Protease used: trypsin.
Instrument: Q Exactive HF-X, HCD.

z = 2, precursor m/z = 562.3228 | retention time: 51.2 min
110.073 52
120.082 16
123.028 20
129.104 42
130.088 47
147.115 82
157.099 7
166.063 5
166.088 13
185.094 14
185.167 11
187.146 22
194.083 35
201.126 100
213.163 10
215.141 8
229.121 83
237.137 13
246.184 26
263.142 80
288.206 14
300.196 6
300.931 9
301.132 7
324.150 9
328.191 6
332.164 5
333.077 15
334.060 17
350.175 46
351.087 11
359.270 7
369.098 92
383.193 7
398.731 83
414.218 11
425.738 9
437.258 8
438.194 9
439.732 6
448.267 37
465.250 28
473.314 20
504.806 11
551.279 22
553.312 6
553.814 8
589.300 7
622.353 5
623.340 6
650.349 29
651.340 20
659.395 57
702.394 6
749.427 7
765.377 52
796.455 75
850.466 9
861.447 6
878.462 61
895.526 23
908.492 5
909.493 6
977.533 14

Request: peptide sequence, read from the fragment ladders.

The precursor appears at m/z 562.3228 with charge 2+; its neutral mass is 1122.631 Da.

y ions: C-terminus first, starting mass water plus a proton (19.018):
y1 147.115: +128.097 = K
y2 246.184: +99.069 = V
y3 359.270: +113.086 = L/I
y4 473.314: +114.044 = N
y5 659.395: +186.081 = W
y6 796.455: +137.060 = H
y7 895.526: +99.071 = V
Difference between MH+ and the last y ion: 228.11 = a gap that could be D + L/I, or E + V, or M + P

The b ions, taken from the N-terminus, build up from a proton (1.007):
b2 229.121: +228.114 = a gap that could be D + L/I, or E + V
b3 328.191: +99.070 = V
b4 465.250: +137.059 = H
b6 765.377: +300.127 = a gap that could be H + Y, or N + W
b7 878.462: +113.085 = L/I
b8 977.533: +99.071 = V
Remaining mass between the last b ion and MH+ - H2O: 128.09 = K

Reading, N- to C-terminus: <gap 228.114>VHWNLVK (unresolved stretches are given as masses). L is written for L/I.

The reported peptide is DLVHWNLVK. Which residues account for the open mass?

DL weighs 228.111, for the gap of 228.114.
The peptide's calculated mass is 1122.619 Da.

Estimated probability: 99%
Fragment matches:
a2+ 201.126
b2+ 229.121
y6++ 398.731
y1+ 147.115
y6+ 796.455
b7+ 878.462
y5+ 659.395
imm H 110.073
b6+ 765.377
y1-NH3+ 130.088
y1-H2O+ 129.104
y7++ 448.267
b4+ 465.250
y2+ 246.184
y7+ 895.526
internal-HWNL 551.279
y4+ 473.314
b8+ 977.533
internal-VH 237.137
internal-LV-CO 185.167
internal-WNL 414.218
y8++ 504.806
internal-LV 213.163
internal-HW 324.150
internal-HWN 438.194
a7+ 850.466
p-NH3++ 553.814
a4+ 437.258
b6++ 383.193
internal-WN 301.132
y3+ 359.270
b7++ 439.732
p-H2O++ 553.312
a3+ 300.196
b3+ 328.191